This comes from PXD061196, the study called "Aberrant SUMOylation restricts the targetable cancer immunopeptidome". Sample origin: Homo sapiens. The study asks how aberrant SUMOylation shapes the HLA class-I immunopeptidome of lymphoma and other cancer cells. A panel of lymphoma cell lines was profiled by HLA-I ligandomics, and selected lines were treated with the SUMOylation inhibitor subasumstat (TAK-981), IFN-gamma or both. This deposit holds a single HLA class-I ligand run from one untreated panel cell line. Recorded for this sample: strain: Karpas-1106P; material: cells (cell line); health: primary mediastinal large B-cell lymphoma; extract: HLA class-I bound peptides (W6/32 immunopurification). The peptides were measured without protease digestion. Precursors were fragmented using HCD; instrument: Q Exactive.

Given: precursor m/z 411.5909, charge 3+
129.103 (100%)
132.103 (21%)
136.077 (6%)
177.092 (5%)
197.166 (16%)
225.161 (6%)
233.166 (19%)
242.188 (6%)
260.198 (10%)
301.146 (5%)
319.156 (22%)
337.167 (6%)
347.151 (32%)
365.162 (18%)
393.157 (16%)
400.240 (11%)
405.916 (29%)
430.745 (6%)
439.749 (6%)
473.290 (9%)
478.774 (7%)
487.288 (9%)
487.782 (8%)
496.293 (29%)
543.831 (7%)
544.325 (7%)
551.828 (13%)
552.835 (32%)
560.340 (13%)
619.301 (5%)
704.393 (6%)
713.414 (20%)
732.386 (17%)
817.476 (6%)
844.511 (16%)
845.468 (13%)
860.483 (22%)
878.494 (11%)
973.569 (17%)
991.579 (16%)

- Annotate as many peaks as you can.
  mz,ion
132.103,y1
225.161,b2-NH3
242.188,b2
260.198,y2
405.916,parent-NH3+++
430.745,b6++
478.774,b7-NH3++
487.288,b7++
487.782,y7-NH3++
496.293,y7++
543.831,y8-H2O++
544.325,y8-NH3++
552.835,y8++
619.301,int(FWRE)
844.511,y6
860.483,b6
973.569,b7
991.579,y7

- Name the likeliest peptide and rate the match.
  #1 KLFWRELKL 99%

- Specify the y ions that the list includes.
  y1, y2, y6, y7 and y8.

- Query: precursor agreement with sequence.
  The expected m/z is 411.5886, making the error +5.5 ppm.

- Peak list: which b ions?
  b2, b6 and b7.